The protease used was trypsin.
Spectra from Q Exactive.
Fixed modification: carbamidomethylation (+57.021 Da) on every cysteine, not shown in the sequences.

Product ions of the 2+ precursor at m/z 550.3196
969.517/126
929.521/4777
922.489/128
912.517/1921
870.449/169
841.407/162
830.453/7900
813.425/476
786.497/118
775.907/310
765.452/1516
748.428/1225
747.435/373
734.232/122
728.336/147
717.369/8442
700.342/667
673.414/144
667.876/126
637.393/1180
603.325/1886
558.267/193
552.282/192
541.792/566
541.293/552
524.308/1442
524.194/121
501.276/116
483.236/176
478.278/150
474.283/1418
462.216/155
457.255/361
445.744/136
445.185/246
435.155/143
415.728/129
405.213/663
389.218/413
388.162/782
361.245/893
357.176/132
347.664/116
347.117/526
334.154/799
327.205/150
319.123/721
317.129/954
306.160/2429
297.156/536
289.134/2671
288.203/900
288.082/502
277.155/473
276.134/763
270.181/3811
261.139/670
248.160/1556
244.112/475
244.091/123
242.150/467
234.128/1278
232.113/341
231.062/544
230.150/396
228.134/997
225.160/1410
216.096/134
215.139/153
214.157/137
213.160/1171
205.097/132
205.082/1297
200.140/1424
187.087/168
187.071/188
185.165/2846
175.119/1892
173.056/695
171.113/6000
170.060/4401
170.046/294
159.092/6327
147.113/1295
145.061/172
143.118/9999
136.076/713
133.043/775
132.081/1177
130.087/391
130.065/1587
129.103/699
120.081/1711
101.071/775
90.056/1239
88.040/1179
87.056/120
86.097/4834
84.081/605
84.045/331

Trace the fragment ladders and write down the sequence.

With m/z 550.3196 and charge 2+, the precursor has a neutral mass of 1098.625 Da.

y ions: C-terminus first, starting mass water plus a proton (19.018):
y1 175.119: +156.101 = R
y2 288.203: +113.084 = L/I
y3 474.283: +186.080 = W
y4 603.325: +129.042 = E
y5 717.369: +114.044 = N
y6 830.453: +113.084 = L/I
y7 929.521: +99.068 = V
MH+ exceeds the last y ion by 170.11, corresponding to a gap, perhaps A + V, or G + L/I

b series, read from the N-terminus, starting from a proton (1.007):
b2 171.113: +170.106 = a gap, perhaps A + V, or G + L/I
b3 270.181: +99.068 = V

Putting the steps together: [170.106]VLNEWLR. This is not a full sequence. Mass does not tell L from I, so L stands for either.

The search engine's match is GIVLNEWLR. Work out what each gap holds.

- GI: calculated 170.106, observed 170.106
Whole peptide: calculated 1098.619 Da, measured 1098.625.

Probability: 0.99
Peak assignments:
175.119: y1
288.203: y2
474.283: y3
603.325: y4
717.369: y5
830.453: y6
415.728: y6^2+
929.521: y7
171.113: b2
270.181: b3
457.255: y3-17
700.342: y5-17
813.425: y6-17
143.118: a2
185.165: IV-28 internal
200.140: LN-28 internal
213.160: IV internal
216.096: NE-28 internal
228.134: LN internal
244.091: NE internal
327.205: VLN internal
357.176: LNE internal
84.045: imm(E-18)
86.097: imm(L/I)
87.056: imm(N)
159.092: imm(W)
Probably co-isolated: WFQIYLTK/2 at m/z 549.80, with y1 147.113, y2 248.160, b2 334.154, y3 361.245, b3 462.216, y4 524.308, y5 637.393, y6 765.452, y7 912.517